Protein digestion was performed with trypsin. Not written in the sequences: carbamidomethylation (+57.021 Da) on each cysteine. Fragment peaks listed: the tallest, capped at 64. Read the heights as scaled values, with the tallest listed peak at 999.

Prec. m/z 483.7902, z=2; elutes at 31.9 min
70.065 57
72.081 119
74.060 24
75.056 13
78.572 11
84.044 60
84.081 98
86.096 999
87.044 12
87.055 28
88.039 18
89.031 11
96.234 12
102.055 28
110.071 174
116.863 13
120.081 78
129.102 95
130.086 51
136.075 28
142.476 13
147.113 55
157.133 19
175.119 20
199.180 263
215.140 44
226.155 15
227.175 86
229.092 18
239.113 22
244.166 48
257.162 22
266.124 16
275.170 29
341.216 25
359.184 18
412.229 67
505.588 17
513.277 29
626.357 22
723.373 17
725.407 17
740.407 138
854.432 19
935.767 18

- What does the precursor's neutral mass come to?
  965.566 Da, the result of (m/z minus 1.00728) times 2.

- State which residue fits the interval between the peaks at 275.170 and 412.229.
  Observed 137.059, residue mass 137.059, matched to histidine (H).

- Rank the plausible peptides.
  LLNLTHQK
Certainty: 0.99

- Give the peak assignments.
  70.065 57 n/a
72.081 119 n/a
74.060 24 immonium T
75.056 13 n/a
78.572 11 n/a
84.044 60 immonium Q-NH3
84.081 98 immonium K-NH3
86.096 999 immonium L/I
87.044 12 n/a
87.055 28 immonium N
88.039 18 n/a
89.031 11 n/a
96.234 12 n/a
102.055 28 n/a
110.071 174 immonium H
116.863 13 n/a
120.081 78 n/a
129.102 95 y1-H2O
130.086 51 y1-NH3
136.075 28 n/a
142.476 13 n/a
147.113 55 y1
157.133 19 n/a
175.119 20 n/a
199.180 263 a2
215.140 44 internal LT
226.155 15 n/a
227.175 86 b2
229.092 18 n/a
239.113 22 internal TH
244.166 48 n/a
257.162 22 y2-H2O
266.124 16 internal HQ
275.170 29 y2
341.216 25 b3
359.184 18 n/a
412.229 67 y3
505.588 17 n/a
513.277 29 y4
626.357 22 y5
723.373 17 y6-NH3
725.407 17 n/a
740.407 138 y6
854.432 19 n/a
935.767 18 n/a

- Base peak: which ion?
  Peak at m/z 86.096, assigned immonium L/I: the immonium ion of leucine or isoleucine.

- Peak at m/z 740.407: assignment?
  Assignment for m/z 740.407: y6, i.e. the last 6 residues (NLTHQK), charge 1+.

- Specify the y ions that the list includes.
  y1, y2, y3, y4, y5 and y6.